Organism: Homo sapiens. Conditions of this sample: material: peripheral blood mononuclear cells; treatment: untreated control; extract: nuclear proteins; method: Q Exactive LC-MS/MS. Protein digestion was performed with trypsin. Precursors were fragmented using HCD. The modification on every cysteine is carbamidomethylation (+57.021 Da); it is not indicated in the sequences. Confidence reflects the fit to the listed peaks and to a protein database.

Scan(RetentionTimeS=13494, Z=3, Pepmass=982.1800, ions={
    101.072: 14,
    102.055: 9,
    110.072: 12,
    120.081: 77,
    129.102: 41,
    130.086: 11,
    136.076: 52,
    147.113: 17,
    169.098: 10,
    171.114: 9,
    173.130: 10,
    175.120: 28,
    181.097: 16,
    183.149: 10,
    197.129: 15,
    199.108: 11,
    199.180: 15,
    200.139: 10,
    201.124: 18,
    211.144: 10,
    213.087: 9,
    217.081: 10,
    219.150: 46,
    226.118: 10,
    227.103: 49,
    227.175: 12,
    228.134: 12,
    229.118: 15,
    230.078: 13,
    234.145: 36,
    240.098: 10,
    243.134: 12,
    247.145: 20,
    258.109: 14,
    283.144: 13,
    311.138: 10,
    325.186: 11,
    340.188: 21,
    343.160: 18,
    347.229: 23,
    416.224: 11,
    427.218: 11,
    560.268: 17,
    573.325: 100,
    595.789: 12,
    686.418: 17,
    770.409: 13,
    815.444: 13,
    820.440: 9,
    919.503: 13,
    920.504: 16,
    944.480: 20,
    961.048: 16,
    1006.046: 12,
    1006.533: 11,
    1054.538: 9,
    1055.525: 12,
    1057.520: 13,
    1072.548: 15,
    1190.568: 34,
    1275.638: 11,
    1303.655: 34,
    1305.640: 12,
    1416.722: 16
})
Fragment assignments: y1 147.113, y2 234.145, y3 347.229, y5 573.325, y6 686.418, y7 815.444, y8 944.480, y9 1072.548, b2 247.145, b9^2 560.268, b10 1190.568, b10^2 595.789, b11 1303.655, b12 1416.722, y1-H2O 129.102, y1-NH3 130.086, y9-H2O 1054.538, y9-NH3 1055.525, a2 219.150, int(IS-CO) 173.130, int(LP-CO) 183.149, int(PE-CO) 199.108, int(II-CO) 199.180, int(NL-CO) 200.139, int(IS) 201.124, int(LP) 211.144, int(SE) 217.081, int(PE) 227.103, int(II) 227.175, int(NL) 228.134, int(LD) 229.118, int(DN) 230.078, int(QE-H2O) 240.098, int(EI) 243.134, int(QE) 258.109, int(ELP) 340.188, int(LDN) 343.160, int(PEIS) 427.218, Q immonium 101.072, E immonium 102.055, F immonium 120.081
Sequence: FVSEEIEREAIILDNLQEELPEISK at M+1 (confidence 90%)
Calculated monoisotopic mass: 2942.5124 Da
Protein: Nesprin-2 (SYNE2, Q8WXH0)
Observed mass: 2943.518 Da (M+1 peak)